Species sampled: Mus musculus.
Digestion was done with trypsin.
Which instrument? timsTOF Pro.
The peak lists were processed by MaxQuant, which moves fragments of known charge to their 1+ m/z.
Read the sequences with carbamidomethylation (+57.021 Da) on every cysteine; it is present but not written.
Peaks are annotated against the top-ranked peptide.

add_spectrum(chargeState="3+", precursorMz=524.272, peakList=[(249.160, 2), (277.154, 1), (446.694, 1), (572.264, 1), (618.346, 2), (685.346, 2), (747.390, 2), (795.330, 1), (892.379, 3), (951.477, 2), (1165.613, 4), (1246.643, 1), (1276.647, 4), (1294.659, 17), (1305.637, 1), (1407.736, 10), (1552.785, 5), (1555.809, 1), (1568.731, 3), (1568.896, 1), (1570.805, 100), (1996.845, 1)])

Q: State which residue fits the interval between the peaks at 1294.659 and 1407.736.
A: The distance between the peaks is 113.077, which fits the residue mass of leucine or isoleucine (L/I), 113.084.

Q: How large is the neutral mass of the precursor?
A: Computed: 1569.794 Da. Method: (m/z − 1.00728) × 3.

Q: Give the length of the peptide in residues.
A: Its length is 12 residues.

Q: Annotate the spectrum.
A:
a2: 249.16
b2: 277.15
y5: 618.35
y6: 747.39
y8: 951.48
y9: 1165.61
y10-H2O: 1276.65
y10: 1294.66
y11: 1407.74
parent: 1570.81

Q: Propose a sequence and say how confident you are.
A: YLEK[+86.0368]GFEDEVKK
Assignment confidence: strong

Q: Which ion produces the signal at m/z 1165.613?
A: The signal at m/z 1165.613 is annotated y9: the last 9 residues (KGFEDEVKK), charge 1+.

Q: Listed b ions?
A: b2.

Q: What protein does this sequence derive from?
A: eIF5-mimic protein 2 (Bzw1, Q9CQC6), residues 123 to 134.

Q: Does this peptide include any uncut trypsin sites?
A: Number missed: 1, directly after K11.